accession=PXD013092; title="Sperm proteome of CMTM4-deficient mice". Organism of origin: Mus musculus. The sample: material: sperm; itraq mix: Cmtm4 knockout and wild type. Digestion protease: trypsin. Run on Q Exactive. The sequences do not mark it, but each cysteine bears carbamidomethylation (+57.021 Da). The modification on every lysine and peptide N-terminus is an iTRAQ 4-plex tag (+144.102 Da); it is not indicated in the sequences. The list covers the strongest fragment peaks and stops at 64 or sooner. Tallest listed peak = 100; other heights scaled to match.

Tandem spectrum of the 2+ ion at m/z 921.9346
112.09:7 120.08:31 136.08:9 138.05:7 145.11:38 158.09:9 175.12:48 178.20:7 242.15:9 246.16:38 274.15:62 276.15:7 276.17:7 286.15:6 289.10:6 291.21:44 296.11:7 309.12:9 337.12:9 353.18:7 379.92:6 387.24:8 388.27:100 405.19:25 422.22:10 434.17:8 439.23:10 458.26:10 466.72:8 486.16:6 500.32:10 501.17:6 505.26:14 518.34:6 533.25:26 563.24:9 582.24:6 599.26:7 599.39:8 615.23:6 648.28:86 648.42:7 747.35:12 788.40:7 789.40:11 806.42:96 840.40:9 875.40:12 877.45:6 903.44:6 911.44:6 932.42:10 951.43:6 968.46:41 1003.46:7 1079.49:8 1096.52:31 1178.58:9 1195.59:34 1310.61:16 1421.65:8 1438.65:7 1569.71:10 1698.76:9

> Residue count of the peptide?
Peptide length = 14 residues.

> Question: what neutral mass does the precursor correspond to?
Taking the proton mass 1.00728 off the m/z and then multiplying by 2 gives 1841.855 Da.

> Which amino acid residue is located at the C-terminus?
Arginine, written R.

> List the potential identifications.
  EMQDVQGALQCYTR	99%

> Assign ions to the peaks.
112.09: imm. R-NH3
136.08: imm. Y
145.11: cleaved tag
158.09: y1-NH3
175.12: y1
242.15: int LQ
246.16: a1
274.15: b1
276.17: y2
289.10: int QC
405.19: b2
439.23: y3
505.26: a3
533.25: b3
582.24: y4-NH3
599.26: y4
648.28: b4
747.35: b5
840.40: y6
875.40: b6
911.44: y7
932.42: b7
951.43: y8-NH3
968.46: y8
1003.46: b8
1079.49: y9-NH3
1096.52: y9
1195.59: y10
1310.61: y11
1421.65: y12-NH3
1569.71: y13

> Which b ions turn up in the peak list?
b1, b2, b3, b4, b5, b6, b7 and b8.

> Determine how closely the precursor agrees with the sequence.
We calculate m/z 921.9334, so the error is +1.3 ppm.

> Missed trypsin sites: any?
There are none.